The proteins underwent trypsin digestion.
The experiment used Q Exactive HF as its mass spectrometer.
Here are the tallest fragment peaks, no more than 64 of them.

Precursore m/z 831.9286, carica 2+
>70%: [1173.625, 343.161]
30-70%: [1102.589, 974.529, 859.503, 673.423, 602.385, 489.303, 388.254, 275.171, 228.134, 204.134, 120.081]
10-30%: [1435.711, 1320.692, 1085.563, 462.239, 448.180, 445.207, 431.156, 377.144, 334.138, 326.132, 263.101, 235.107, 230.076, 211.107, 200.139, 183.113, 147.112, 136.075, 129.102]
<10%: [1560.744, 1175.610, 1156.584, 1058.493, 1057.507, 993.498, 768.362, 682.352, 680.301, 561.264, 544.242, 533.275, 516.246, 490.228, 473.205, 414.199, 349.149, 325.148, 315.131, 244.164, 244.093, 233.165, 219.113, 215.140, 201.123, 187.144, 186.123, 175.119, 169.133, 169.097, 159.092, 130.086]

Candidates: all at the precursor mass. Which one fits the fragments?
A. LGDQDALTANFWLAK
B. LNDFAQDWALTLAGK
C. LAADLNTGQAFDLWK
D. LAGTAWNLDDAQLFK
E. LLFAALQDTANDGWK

Answer: B (LNDFAQDWALTLAGK). How many b and y ions match? 2 for A, 17 for B, 2 for C, 2 for D and 1 for E.

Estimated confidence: 0.99
Peak labels:
y1 +K	147.112
y2 +G	204.134
y3 +A	275.171
y4 +L	388.254
y5 +T	489.303
y6 +L	602.385
y7 +A	673.423
y8 +W	859.503
y9 +D	974.529
y10 +Q	1102.589
y11 +A	1173.625
y12 +F	1320.692
y13 +D	1435.711
b2 +LN	228.134
b3 +D	343.161
b4 +F	490.228
b5 +A	561.264
y1-H2O	129.102
y1-NH3	130.086
y2-H2O	186.123
y10-NH3	1085.563
b2-NH3	211.107
b3-H2O	325.148
b3-NH3	326.132
b4-NH3	473.205
b5-NH3	544.242
a2	200.139
int(LT-CO)	187.144
int(LT)	215.140
int(FA)	219.113
int(ND)	230.076
int(DF-CO)	235.107
int(QD)	244.093
int(DF)	263.101
int(AQD)	315.131
int(DFA)	334.138
int(NDF)	377.144
int(NDFA)	448.180
Imm-F	120.081
Imm-W	159.092